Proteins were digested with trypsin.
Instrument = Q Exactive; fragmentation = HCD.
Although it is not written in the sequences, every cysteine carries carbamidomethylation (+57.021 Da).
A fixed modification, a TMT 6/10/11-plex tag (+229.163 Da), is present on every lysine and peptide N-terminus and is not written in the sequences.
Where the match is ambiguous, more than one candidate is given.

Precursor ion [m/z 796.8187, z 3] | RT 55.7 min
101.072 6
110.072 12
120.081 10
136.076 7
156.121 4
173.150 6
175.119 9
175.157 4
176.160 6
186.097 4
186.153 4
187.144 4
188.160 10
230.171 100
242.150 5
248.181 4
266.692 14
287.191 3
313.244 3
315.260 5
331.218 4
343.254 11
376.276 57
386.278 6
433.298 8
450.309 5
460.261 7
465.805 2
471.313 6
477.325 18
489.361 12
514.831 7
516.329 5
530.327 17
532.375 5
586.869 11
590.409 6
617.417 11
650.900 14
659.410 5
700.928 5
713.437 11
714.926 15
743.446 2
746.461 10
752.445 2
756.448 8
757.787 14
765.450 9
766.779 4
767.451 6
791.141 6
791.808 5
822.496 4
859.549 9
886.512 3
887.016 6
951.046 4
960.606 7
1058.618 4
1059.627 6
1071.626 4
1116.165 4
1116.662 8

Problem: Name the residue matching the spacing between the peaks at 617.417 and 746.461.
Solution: For a gap of 129.044, the match is glutamate (E), with residue mass 129.043.

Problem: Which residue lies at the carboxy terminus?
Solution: Lysine (K)

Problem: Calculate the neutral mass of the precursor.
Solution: It is 2387.434 Da, since (m/z − 1.00728) × 3 gives that value.

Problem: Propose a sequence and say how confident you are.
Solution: TELKELQQTLEQLK
Posterior probability: 0.99

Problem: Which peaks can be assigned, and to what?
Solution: [(230.171, "whole tag"), (376.276, "y1"), (530.327, "b5++"), (714.926, "b8++"), (650.900, "b7++"), (489.361, "y2"), (617.417, "y3"), (586.869, "b6++"), (746.461, "y4"), (859.549, "y5"), (765.450, "b9++"), (756.448, "b9-H2O++"), (460.261, "b2"), (960.606, "y6"), (101.072, "imm. Q"), (887.016, "b11++ 13C"), (791.141, "precursor-NH3+++"), (1071.626, "y7-NH3"), (331.218, "b1"), (886.512, "b11++"), (465.805, "b4++")]

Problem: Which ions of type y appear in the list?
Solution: y1, y2, y3, y4, y5 and y6.

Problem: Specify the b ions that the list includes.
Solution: b1, b2, b4, b5, b6, b7, b8, b9 and b11.

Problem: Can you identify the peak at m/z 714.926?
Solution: Assignment for m/z 714.926: b8++, i.e. the first 8 residues (TELKELQQ), charge 2+.

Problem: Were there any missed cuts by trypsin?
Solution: Missed cleavage count: 1; located after K4.